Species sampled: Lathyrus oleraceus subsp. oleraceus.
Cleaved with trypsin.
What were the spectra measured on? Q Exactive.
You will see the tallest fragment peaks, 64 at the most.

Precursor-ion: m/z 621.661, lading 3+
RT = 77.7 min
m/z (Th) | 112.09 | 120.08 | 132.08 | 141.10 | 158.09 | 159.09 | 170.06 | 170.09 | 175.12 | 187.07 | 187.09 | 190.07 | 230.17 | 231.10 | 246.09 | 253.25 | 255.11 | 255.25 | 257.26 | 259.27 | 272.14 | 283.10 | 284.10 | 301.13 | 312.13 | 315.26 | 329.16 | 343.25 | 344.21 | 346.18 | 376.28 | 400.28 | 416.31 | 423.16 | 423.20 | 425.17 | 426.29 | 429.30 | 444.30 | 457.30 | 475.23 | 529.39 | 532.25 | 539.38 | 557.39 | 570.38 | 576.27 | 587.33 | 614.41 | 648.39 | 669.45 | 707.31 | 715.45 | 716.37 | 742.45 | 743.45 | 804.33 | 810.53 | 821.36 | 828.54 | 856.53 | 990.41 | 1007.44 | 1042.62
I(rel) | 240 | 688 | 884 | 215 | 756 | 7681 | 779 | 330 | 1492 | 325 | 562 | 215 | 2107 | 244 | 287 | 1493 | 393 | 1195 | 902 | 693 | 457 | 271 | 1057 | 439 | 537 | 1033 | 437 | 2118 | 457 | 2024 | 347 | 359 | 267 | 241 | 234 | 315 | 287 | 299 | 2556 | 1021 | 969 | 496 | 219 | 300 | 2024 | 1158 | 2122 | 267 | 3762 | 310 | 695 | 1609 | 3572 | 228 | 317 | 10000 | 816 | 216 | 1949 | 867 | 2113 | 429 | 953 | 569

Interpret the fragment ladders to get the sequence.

The precursor has m/z 621.661 and charge 3+, which gives a neutral mass of 1861.961 Da.

Series: y; read from: C-terminus; start: water plus a proton (19.018):
y1 175.12: +156.10 = R
y3 346.18: +171.06 = a gap (could be G + N, in either order)
y4 475.23: +129.05 = E
y5 576.27: +101.04 = T
y6 707.31: +131.04 = M
y7 821.36: +114.05 = N
y8 1007.44: +186.08 = W
End of the y ladder to MH+: 855.53 = residues not identified by this step

b ions, from the N-terminus, starting at a proton (1.007):
b1 343.25: +342.24 = L/I with the terminal +229.16
b2 444.30: +101.05 = T
b3 557.39: +113.09 = L/I
b4 614.41: +57.02 = G
b5 743.45: +129.04 = E
b6 856.53: +113.08 = L/I
b7 1042.62: +186.09 = W

Combined: (tmt)-LTLGELWNMTE[171.06 Da]R. These steps give only the mass of each gap. I and L are not distinguished.

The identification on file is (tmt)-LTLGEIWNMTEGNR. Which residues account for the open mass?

The gap of 171.06 is GN, calculated 171.064.
Its calculated mass is 1861.956 Da, and the precursor gives 1861.961.

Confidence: 0.99
Assignments: y1 at 175.12; y3 at 346.18; y4 at 475.23; y5 at 576.27; y6 at 707.31; y7 at 821.36; y8 at 1007.44; b1 at 343.25; b2 at 444.30; b3 at 557.39; b4 at 614.41; b5 at 743.45; b6 at 856.53; b7 at 1042.62; y1-NH3 at 158.09; y2-NH3 at 272.14; y3-NH3 at 329.16; y7-NH3 at 804.33; y8-NH3 at 990.41; b2-H2O at 426.29; b3-H2O at 539.38; a1 at 315.26; a2 at 416.31; a3 at 529.39; a5 at 715.45; a6 at 828.54; internal GE at 187.07; internal TE at 231.10; internal NM at 246.09; internal WN at 301.13; imm R-NH3 at 112.09; imm W at 159.09; cleaved tag at 230.17